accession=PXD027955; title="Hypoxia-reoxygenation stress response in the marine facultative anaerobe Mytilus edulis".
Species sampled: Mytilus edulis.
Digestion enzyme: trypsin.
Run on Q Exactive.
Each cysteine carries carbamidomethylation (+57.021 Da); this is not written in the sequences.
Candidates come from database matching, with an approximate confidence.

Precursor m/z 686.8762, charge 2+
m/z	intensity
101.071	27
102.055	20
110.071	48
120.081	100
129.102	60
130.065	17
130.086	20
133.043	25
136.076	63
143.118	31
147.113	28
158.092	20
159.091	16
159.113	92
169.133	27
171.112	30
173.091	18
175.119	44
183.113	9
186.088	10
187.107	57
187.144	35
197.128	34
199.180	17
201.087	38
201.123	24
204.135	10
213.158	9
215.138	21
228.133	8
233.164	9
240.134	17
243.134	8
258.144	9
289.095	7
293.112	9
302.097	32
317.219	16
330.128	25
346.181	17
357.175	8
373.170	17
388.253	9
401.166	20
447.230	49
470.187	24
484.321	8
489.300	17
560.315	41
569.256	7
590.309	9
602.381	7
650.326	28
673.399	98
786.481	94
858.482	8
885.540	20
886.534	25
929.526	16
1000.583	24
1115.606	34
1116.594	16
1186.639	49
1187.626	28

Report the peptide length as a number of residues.
Its length is 14 residues.

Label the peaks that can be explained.
175.119: y1 +R, 346.181: y4 +GGG, 447.230: y5 +T, 560.315: y6 +I, 673.399: y7 +L, 786.481: y8 +I, 885.540: y9 +V, 1000.583: y10 +D, 1115.606: y11 +D, 1186.639: y12 +A, 187.107: b2 +SV, 258.144: b3 +A, 373.170: b4 +D, 158.092: y1-NH3, 240.134: b3-H2O, 470.187: b5-H2O, 569.256: b6-H2O, 159.113: a2, 143.118: int. VA-CO, 171.112: int. VA, 187.144: int. IT-CO, 197.128: int. IT-H2O, 213.158: int. VI, 215.138: int. IT, 302.097: int. ADD, 330.128: int. DDV, 401.166: int. VADD

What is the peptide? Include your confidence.
SVADDVILITGGGR, firm, 99%